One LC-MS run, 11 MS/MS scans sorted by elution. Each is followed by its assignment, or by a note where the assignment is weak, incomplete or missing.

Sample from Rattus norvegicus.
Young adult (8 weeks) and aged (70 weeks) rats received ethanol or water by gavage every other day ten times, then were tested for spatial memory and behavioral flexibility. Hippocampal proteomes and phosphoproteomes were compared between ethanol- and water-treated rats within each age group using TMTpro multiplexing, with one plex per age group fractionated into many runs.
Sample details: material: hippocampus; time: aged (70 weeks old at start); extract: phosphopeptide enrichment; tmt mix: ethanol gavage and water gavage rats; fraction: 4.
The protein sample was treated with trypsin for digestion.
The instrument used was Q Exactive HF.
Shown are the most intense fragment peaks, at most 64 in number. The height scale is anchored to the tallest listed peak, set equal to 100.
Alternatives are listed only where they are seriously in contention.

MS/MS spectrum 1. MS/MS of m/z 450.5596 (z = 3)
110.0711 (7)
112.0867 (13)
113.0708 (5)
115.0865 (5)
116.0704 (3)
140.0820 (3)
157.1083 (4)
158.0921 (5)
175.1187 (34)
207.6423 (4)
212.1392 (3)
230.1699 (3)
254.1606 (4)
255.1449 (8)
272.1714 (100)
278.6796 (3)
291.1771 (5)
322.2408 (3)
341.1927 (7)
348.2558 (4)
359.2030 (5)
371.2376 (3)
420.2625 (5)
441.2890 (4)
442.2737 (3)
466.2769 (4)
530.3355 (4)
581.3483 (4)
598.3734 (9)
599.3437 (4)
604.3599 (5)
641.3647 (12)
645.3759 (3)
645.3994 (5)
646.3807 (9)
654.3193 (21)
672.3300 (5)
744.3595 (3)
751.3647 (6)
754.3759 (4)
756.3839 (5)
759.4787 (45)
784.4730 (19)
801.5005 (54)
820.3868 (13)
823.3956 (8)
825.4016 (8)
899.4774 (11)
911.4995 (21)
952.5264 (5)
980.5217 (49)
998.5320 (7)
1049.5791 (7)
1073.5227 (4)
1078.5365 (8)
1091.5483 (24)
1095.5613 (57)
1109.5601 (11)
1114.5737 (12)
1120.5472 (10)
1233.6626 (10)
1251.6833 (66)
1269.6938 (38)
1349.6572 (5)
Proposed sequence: (tmtpro)-HRPTDS(ph)PR
Est. probability: 99%
Elemental formula: C47[13C]7H90N17[15N]2O19P | Precursor mass error: -0.3 ppm | Taxon: Rattus norvegicus | Observed mass: 1348.657 Da | Order not fixed by the main ion series: P3-D5
Ion assignments:
110.0711,imm H
112.0867,imm R-NH3
157.1083,y1-H2O
158.0921,y1-NH3
175.1187,y1
254.1606,y2-H2O
255.1449,y2-NH3
272.1714,y2
291.1771,b2-NH3 2+
341.1927,y3-H3PO4
442.2737,b1
581.3483,b2-NH3
598.3734,b2
654.3193,y6-H3PO4
911.4995,b5
980.5217,b6-H3PO4
1349.6572,prec

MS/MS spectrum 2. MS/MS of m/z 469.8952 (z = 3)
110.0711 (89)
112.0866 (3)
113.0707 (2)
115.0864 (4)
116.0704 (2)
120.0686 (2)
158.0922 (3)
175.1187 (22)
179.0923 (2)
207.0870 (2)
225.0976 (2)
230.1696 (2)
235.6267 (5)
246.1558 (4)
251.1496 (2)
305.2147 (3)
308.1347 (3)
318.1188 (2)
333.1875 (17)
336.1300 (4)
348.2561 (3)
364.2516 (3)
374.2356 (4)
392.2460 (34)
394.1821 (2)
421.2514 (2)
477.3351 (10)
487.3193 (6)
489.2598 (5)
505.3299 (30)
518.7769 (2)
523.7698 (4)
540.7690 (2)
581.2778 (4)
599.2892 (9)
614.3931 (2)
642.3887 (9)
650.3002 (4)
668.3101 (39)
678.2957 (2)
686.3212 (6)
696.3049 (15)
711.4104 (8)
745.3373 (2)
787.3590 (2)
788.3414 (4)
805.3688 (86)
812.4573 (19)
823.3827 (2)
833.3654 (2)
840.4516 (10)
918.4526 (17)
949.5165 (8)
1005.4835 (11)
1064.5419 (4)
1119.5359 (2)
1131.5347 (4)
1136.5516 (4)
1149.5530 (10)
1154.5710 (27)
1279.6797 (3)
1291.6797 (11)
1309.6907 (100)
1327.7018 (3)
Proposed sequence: (tmtpro)-SIHS(ph)EHSAR
Est. probability: 99%
Elemental formula: C49[13C]7H92N17[15N]2O21P | Precursor mass error: +0.7 ppm | Observed mass: 1406.664 Da | Order not fixed by the main ion series: none
Ion assignments:
110.0711,imm H
112.0866,imm R-NH3
158.0922,y1-NH3
175.1187,y1
207.0870,internal-HS-H2O
225.0976,internal-HS
235.6267,y4 2+
246.1558,y2
251.1496,internal-IH
305.2147,intact tag
333.1875,y3
364.2516,a1
392.2460,b1
477.3351,a2
487.3193,b2-H2O
489.2598,b6-H3PO4 2+
505.3299,b2
581.2778,y5-H2O
599.2892,y5
614.3931,a3
642.3887,b3
668.3101,y6-H3PO4
711.4104,b4-H3PO4
805.3688,y7-H3PO4
840.4516,b5-H3PO4
918.4526,y8-H3PO4
1064.5419,b7-H3PO4

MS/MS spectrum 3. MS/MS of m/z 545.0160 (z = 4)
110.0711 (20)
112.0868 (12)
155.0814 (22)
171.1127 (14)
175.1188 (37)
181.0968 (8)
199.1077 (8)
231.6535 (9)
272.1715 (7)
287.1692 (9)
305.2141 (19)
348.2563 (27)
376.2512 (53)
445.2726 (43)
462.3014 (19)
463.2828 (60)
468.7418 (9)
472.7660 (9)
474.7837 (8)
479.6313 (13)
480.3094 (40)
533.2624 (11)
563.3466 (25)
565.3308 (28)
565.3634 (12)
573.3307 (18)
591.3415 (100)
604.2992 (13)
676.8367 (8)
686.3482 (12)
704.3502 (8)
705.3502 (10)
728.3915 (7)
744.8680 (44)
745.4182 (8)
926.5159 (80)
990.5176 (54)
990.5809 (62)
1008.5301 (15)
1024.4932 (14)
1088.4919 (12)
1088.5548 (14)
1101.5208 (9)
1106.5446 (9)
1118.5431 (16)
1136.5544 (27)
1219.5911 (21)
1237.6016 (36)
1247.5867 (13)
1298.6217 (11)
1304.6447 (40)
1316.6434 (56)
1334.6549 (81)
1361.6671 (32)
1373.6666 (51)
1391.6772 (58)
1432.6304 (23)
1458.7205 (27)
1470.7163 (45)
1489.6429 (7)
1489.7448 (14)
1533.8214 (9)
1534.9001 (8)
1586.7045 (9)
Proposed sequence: (tmtpro)-ASQPGPTAESQSS(ph)PHRR
Est. probability: 60%
Alternative assignments: (tmtpro)-ASQPGPTAESQS(ph)SPHRR - 20%; (tmtpro)-ASQPGPTAES(ph)QSSPHRR - 20%
These differ only in where the modification sits.
Taxon: Rattus norvegicus | Observed mass: 2176.035 Da
Ion assignments for the leading candidate:
110.0711,imm H
112.0868,imm R-NH3
155.0814,internal-PG
171.1127,internal-PT-CO
175.1188,y1
181.0968,internal-PT-H2O
199.1077,internal-PT
305.2141,intact tag
348.2563,a1
376.2512,b1
445.2726,b2-H2O
463.2828,b2
468.7418,y8-H3PO4 2+
533.2624,y9-H3PO4 2+
563.3466,a3
565.3308,y4
573.3307,b3-H2O
591.3415,b3
728.3915,b5-NH3
744.8680,y14-H3PO4 2+
745.4182,b5
1136.5544,y10-H3PO4
1237.6016,y11-H3PO4
1334.6549,y12-H3PO4
1391.6772,y13-H3PO4
1432.6304,y12
1489.6429,y13
1586.7045,y14

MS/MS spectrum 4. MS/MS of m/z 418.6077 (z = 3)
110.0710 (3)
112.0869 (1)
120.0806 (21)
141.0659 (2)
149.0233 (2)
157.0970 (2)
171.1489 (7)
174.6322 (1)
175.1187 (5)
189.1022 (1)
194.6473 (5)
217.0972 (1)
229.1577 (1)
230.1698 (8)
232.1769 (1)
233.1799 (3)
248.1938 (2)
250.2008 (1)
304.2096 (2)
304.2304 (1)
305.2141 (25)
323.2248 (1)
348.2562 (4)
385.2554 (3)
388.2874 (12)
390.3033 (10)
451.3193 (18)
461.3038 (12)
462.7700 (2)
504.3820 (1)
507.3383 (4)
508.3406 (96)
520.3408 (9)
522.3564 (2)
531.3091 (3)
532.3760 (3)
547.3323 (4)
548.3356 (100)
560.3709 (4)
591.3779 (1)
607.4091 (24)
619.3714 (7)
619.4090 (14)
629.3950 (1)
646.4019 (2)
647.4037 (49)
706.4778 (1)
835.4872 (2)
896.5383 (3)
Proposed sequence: (tmtpro)-AASLVGK(tmtpro)
Est. probability: 75%
Observed mass: 1252.801 Da
Ion assignments:
304.2096,y3 2+
305.2141,intact tag
348.2562,a1
451.3193,y1
508.3406,y2
607.4091,y3
619.4090,a4
629.3950,b4-H2O
647.4037,b4

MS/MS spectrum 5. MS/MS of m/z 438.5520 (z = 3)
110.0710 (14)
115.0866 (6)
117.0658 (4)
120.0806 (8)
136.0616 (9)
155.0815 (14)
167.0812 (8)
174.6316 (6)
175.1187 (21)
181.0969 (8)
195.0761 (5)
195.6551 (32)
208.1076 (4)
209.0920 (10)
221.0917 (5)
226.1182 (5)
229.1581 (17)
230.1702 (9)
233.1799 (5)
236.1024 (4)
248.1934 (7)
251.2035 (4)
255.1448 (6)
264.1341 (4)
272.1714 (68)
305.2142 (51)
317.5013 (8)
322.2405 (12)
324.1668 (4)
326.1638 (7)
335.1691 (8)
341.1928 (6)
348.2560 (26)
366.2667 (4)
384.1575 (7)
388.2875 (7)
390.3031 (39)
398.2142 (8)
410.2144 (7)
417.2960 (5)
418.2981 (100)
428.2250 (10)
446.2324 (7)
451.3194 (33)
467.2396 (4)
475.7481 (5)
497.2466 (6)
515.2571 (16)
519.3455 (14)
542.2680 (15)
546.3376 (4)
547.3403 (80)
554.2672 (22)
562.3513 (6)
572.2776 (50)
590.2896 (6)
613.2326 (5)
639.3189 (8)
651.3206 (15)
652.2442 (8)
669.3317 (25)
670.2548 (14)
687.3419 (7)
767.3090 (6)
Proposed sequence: (tmtpro)-IEPGSSS(ph)PR
Est. probability: 95%
Elemental formula: C46[13C]7H90N13[15N]2O21P | Precursor mass error: -0.5 ppm | Observed mass: 1312.634 Da | Order not fixed by the main ion series: S5-S7
Ion assignments:
155.0815,internal-PG
175.1187,y1
255.1448,y2-NH3
272.1714,y2
305.2142,intact tag
335.1691,y7-H3PO4 2+
341.1928,y3-H3PO4
384.1575,y7 2+
390.3031,a1
418.2981,b1
428.2250,y4-H3PO4
515.2571,y5-H3PO4
519.3455,a2
547.3403,b2
572.2776,y6-H3PO4
613.2326,y5
652.2442,y6-H2O
669.3317,y7-H3PO4
670.2548,y6
767.3090,y7

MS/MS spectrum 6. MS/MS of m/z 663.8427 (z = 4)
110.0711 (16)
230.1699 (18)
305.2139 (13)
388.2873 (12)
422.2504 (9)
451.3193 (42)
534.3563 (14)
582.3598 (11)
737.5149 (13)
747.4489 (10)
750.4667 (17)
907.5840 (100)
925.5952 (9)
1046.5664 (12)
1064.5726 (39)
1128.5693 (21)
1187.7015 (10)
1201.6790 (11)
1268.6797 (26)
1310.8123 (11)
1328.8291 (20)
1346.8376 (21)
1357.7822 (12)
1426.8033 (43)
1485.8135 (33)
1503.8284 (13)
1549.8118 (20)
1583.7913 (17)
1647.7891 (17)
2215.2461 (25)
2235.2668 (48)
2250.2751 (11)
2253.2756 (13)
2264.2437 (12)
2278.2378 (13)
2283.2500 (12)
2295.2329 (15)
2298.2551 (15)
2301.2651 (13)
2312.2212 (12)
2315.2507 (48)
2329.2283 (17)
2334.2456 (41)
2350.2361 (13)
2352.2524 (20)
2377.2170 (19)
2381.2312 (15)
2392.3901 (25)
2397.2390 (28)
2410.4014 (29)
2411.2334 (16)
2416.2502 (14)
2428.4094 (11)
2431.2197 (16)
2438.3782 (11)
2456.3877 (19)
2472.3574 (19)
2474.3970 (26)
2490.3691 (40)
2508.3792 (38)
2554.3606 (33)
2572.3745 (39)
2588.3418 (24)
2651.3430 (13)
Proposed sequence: (tmtpro)-K(tmtpro)ST(ph)PVRS(ph)PGGSTM(ox)MK(tmtpro)
Est. probability: 80%
Alternative assignments: (tmtpro)-K(tmtpro)S(ph)TPVRS(ph)PGGSTM(ox)MK(tmtpro) - 10%
These differ only in where the modification sits.
Taxon: Rattus norvegicus | Observed mass: 2651.342 Da
Ion assignments for the leading candidate:
305.2139,intact tag
451.3193,y1
582.3598,y2
737.5149,b1
907.5840,b3-H3PO4
1064.5726,y8-CH4SO
1128.5693,y8
1201.6790,b5
1357.7822,b6
1426.8033,b7-H3PO4
1549.8118,y12-H3PO4
1583.7913,y12-CH4SO
1647.7891,y12

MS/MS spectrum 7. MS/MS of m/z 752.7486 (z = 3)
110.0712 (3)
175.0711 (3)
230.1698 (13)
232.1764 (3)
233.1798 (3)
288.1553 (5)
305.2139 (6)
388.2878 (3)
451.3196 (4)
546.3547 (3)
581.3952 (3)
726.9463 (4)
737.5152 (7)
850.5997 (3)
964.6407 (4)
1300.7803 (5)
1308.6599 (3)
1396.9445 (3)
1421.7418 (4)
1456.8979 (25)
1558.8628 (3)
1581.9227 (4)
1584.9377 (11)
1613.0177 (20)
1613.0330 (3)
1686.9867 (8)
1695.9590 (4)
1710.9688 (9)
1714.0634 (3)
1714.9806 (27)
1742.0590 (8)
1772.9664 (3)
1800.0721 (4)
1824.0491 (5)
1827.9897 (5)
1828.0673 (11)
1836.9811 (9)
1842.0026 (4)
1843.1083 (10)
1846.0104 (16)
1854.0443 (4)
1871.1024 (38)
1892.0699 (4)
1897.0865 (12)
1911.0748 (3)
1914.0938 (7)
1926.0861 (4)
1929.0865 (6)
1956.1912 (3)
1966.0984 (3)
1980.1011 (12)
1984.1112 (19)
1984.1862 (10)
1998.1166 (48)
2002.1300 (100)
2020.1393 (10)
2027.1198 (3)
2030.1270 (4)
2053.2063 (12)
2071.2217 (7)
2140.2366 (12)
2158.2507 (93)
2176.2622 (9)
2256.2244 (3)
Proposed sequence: (tmtpro)-K(tmtpro)LNK(tmtpro)TDEEIS(ph)S
Est. probability: 90%
Alternative assignments: (tmtpro)-K(tmtpro)LNK(tmtpro)TDEEISS(ph) - 5%
These differ only in where the modification sits.
Elemental formula: C76[13C]21H166N17[15N]6O34P | Precursor mass error: +0.4 ppm | Taxon: Rattus norvegicus | Observed mass: 2255.224 Da | Order not fixed by the main ion series: T5-D6, S10-S11
Ion assignments for the leading candidate:
175.0711,y2-H3PO4
288.1553,y3-H3PO4
305.2139,intact tag
737.5152,b1
850.5997,b2
964.6407,b3
1308.6599,y9-H3PO4
1396.9445,b4
1421.7418,y10-H3PO4
1613.0177,b6
1714.0634,a7
1742.0590,b7
1843.1083,a8
1871.1024,b8
1956.1912,a9
1984.1862,b9
2053.2063,b10-H3PO4
2256.2244,prec

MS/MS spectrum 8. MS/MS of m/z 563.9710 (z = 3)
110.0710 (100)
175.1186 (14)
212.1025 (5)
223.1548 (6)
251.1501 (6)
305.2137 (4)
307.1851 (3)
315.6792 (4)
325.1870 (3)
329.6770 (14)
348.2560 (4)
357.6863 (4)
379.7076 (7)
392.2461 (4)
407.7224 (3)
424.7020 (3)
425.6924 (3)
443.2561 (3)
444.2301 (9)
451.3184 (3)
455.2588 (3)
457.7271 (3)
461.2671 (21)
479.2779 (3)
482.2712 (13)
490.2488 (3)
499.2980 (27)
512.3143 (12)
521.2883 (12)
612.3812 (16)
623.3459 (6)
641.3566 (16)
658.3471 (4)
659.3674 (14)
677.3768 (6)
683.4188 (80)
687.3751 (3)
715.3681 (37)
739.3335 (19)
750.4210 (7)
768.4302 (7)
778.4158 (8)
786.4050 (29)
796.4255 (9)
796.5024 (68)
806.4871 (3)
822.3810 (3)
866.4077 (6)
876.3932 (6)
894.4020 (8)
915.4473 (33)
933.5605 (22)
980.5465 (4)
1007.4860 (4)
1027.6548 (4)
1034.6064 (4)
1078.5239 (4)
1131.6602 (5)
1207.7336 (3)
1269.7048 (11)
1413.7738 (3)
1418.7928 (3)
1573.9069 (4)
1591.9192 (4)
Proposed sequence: (tmtpro)-SS(ph)PTHLALPNIR
Est. probability: 99%
Elemental formula: C65[13C]7H122N19[15N]2O23P | Precursor mass error: -1.4 ppm | Taxon: Rattus norvegicus | Observed mass: 1688.891 Da | Order not fixed by the main ion series: P9-I11
Ion assignments:
110.0710,imm H
175.1186,y1
212.1025,internal-PN
223.1548,internal-HL-CO
251.1501,internal-HL
305.2137,intact tag
325.1870,internal-LPN
392.2461,b1
455.2588,b6-H3PO4 2+
461.2671,b2-H3PO4
482.2712,y4-NH3
499.2980,y4
612.3812,y5
659.3674,b4-H3PO4
683.4188,y6
739.3335,b4-H2O
796.4255,b5-H3PO4
796.5024,y7
866.4077,a5
876.3932,b5-H2O
894.4020,b5
933.5605,y8
980.5465,b7-H3PO4
1007.4860,b6
1034.6064,y9
1078.5239,b7
1131.6602,y10

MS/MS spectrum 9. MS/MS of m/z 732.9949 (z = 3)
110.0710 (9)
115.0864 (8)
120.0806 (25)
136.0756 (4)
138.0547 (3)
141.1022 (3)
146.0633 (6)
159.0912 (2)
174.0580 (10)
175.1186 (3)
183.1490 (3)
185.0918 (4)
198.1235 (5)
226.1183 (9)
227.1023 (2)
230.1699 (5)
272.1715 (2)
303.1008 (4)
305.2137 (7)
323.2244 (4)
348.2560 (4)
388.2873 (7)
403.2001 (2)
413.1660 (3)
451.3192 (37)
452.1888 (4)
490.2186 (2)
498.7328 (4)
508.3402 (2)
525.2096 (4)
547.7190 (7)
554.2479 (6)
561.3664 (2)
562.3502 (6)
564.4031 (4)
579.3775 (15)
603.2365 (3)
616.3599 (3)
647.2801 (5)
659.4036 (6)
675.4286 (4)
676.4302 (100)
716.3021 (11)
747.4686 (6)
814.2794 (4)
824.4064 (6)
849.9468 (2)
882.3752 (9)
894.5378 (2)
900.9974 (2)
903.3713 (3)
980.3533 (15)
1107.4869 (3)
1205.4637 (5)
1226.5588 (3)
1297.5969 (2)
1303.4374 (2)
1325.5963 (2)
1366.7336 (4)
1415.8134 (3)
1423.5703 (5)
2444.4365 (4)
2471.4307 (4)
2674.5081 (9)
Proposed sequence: (ac)-METSRS(ph)PS(ph)PQFAPQK(tmtpro)
Est. probability: 95%
Elemental formula: C82[13C]7H144N22[15N]2O34P2S | Precursor mass error: -0.9 ppm | Observed mass: 2195.963 Da | Order not fixed by the main ion series: T3-R5, P7-Q10
Ion assignments:
120.0806,imm F
146.0633,a1
174.0580,b1
198.1235,internal-PQ-CO
226.1183,internal-PQ
303.1008,b2
305.2137,intact tag
451.3192,y1
561.3664,y2-H2O
562.3502,y2-NH3
579.3775,y2
603.2365,b10-H3PO4 2+
647.2801,b5
659.4036,y3-NH3
676.4302,y3
716.3021,b6-H3PO4
747.4686,y4
814.2794,b6
894.5378,y5
980.3533,b8-H3PO4
1205.4637,b10-H3PO4
1303.4374,b10
1423.5703,b12-H3PO4

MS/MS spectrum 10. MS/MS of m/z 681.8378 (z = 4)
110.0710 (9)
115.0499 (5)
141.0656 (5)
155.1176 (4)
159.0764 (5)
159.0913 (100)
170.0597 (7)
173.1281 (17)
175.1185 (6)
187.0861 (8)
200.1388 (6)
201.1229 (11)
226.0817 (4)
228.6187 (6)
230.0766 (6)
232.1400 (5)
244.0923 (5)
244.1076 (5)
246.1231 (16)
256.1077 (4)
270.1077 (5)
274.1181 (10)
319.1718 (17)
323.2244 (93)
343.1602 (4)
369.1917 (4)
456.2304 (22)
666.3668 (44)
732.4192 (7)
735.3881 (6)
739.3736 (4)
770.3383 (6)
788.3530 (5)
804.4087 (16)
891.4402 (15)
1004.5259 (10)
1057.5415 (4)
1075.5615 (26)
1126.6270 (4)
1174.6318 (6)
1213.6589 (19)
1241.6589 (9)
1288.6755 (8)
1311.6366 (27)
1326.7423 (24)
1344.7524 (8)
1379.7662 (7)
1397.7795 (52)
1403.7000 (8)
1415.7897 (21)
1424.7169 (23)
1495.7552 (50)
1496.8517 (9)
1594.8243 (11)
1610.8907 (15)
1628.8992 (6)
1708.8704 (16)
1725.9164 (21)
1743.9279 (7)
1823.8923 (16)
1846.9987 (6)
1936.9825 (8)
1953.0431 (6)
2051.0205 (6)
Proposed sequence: (tmtpro)-LSWGTENLDNVALSSS(ph)PIHSGR
Est. probability: 70%
Alternative assignments: (tmtpro)-LS(ph)WGTENLDNVALSSSPIHSGR - 10%
These differ only in where the modification sits.
Observed mass: 2723.322 Da
Ion assignments for the leading candidate:
110.0710,imm H
159.0913,imm W
175.1185,y1
228.6187,y4 2+
232.1400,y2
319.1718,y3
343.1602,internal-NLD
456.2304,y4
666.3668,y6
735.3881,y7-H3PO4

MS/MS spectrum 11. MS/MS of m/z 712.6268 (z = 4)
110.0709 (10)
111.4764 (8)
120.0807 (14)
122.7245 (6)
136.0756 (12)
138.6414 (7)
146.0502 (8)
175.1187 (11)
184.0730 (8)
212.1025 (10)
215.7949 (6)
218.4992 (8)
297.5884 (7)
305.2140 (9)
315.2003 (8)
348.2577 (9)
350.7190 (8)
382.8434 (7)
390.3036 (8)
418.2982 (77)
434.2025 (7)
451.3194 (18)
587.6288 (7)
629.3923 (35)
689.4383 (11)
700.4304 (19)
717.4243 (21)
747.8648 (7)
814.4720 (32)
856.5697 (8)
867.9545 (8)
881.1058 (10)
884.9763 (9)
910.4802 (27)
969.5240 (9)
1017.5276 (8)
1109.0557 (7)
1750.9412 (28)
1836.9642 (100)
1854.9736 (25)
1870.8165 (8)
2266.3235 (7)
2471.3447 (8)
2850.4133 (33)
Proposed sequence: (tmtpro)-IPNANVSGSHRGS(ph)VQELSTIQIR
Est. probability: 25%
Alternative assignments: (tmtpro)-IPNANVS(ph)GSHRGSVQELSTIQIR - 20%; (tmtpro)-IPNANVSGS(ph)HRGSVQELSTIQIR - 20%; (tmtpro)-IPNANVSGSHRGSVQELS(ph)TIQIR - 10%
These differ only in where the modification sits.
Observed mass: 2846.478 Da
Ion assignments for the leading candidate:
110.0709,imm H
175.1187,y1
212.1025,internal-PN
305.2140,intact tag
390.3036,a1
418.2982,b1
587.6288,b14 3+
629.3923,b3
700.4304,b4
717.4243,y6
814.4720,b5
1836.9642,y17-H3PO4